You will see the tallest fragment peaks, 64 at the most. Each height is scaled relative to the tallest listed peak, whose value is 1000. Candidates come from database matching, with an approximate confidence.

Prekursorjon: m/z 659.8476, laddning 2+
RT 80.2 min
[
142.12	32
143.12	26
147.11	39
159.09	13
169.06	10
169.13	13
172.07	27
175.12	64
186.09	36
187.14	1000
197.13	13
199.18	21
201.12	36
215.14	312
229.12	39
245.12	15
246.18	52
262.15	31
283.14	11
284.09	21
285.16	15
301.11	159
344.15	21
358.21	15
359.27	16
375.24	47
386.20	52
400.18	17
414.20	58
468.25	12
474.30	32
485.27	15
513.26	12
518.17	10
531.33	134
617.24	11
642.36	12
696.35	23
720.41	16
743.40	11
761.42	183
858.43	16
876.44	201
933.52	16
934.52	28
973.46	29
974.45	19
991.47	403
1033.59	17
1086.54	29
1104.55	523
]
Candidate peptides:
- TIIDDTEGVLSR	confident
Modified residues: none
Formula: C55H95N15O22
Precursor error: +2.3 ppm
Explained intensity: 80%
Bond coverage: 8 of 11
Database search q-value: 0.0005
Precursor neutral mass: 1317.681 Da
Interpreted peaks: {"175.12": "y1", "187.14": "a2", "197.13": "b2-H2O", "201.12": "int. LS", "215.14": "b2", "229.12": "int. ID", "245.12": "y2-NH3", "262.15": "y2", "344.15": "int. IDD", "358.21": "y3-NH3", "375.24": "y3", "531.33": "y5", "642.36": "y6-H2O", "743.40": "y7-H2O", "761.42": "y7", "858.43": "y8-H2O", "876.44": "y8", "973.46": "y9-H2O", "974.45": "y9-NH3", "991.47": "y9", "1086.54": "y10-H2O", "1104.55": "y10"}

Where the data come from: Sample origin: Bombyx mori. Recorded for this sample: material: whole animal; time: egg, freshly laid (white); stage: egg. The proteins had been digested by trypsin. Measured on Orbitrap Exploris 480 (HCD).